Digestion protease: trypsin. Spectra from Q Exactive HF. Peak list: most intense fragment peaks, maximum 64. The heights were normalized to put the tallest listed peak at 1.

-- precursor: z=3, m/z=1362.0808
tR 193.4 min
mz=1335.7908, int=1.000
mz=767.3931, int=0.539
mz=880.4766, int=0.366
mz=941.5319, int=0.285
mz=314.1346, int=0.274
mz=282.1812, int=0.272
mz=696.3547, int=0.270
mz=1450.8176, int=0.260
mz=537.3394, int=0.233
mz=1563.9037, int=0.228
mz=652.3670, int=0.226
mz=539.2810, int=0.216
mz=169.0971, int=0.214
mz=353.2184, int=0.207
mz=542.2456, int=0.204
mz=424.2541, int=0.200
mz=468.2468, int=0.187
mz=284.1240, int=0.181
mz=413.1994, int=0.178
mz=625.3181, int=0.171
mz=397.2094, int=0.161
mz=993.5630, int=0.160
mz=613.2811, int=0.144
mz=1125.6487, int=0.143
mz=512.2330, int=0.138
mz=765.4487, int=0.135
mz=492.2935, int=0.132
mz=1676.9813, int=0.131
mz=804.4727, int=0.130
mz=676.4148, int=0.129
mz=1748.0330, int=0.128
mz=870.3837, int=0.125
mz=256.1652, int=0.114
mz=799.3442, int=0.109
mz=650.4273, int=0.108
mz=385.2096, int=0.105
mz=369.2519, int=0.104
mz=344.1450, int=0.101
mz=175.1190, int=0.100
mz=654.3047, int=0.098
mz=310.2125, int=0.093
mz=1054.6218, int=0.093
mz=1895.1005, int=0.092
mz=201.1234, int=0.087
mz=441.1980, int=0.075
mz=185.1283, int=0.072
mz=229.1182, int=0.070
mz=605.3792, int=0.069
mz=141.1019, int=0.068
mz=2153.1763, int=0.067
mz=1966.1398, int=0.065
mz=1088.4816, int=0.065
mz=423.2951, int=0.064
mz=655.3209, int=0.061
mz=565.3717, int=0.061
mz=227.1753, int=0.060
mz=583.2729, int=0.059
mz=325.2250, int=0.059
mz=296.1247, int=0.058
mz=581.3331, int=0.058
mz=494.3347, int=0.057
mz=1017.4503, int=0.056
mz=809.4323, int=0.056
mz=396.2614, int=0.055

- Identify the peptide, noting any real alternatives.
  1) DIDPALAALILTLPTDVEAGEAFAIIDPIAIHQALGFIR (0.99)

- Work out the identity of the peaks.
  {"141.10": "internal PA-CO", "169.10": "internal PA", "175.12": "y_1+", "185.13": "internal AL", "201.12": "a_2+", "227.18": "internal LI", "229.12": "b_2+", "256.17": "internal ALA", "282.18": "internal PAL", "284.12": "internal DPA", "296.12": "internal PTD-H2O", "314.13": "internal PTD", "344.15": "b_3+", "353.22": "internal PALA", "369.25": "internal LAAL", "397.21": "internal IDPA", "424.25": "internal PALAA", "441.20": "b_4+", "492.29": "y_4+", "512.23": "b_5+", "537.34": "internal PALAAL", "542.25": "internal PTDVE", "605.38": "y_5+", "613.28": "internal PTDVEA", "625.32": "b_6+", "676.41": "y_6+", "696.35": "b_7+", "767.39": "b_8+", "804.47": "y_7+", "880.48": "b_9+", "941.53": "y_8+", "993.56": "b_10+", "1054.62": "y_9+", "1125.65": "y_10+", "1335.79": "y_12+", "1450.82": "y_13+", "1563.90": "y_14+", "1676.98": "y_15+", "1748.03": "y_16+", "1895.10": "y_17+", "1966.14": "y_18+"}

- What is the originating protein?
  Aminopeptidase N (pepN, B4EVC1, Proteus mirabilis), residues 607 to 645.